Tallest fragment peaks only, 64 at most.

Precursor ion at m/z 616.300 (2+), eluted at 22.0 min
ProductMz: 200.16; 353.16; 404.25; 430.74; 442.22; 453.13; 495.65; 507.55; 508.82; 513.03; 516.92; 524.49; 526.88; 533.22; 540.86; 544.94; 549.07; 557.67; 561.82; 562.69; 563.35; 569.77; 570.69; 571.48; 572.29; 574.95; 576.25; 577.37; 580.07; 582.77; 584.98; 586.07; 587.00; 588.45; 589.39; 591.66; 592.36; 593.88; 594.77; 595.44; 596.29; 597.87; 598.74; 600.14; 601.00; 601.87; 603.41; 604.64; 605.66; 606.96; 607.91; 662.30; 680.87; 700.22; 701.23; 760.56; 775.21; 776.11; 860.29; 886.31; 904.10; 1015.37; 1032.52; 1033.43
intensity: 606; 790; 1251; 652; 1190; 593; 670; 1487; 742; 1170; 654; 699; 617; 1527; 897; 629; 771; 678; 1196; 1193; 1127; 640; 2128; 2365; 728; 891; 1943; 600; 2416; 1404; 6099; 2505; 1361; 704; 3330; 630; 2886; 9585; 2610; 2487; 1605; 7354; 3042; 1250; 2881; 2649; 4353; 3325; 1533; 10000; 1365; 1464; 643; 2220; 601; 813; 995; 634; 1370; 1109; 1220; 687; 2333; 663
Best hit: AQQELEEQTR
Assignment confidence: 75%
Explained peaks: 404.25: y3+ | 533.22: y4+ | 662.30: y5+ | 775.21: y6+ | 1032.52: y8+ | 516.92: y8++ | 200.16: b2+ | 1015.37: y8-NH3+ | 606.96: precursor-H2O++ | 776.11: y6+ iso1 | 1033.43: y8+ iso1

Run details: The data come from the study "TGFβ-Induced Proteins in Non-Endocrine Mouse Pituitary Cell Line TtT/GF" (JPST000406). Organism(s): Mus musculus. Recorded for this sample: strain: TtT/GF; material: cultured cells; silac mix: vehicle (light) and TGFβ (heavy); fraction: fraction 2. Digestion was done with trypsin. MS/MS acquired on LTQ Orbitrap. Fragment m/z values are accurate only to about 0.5.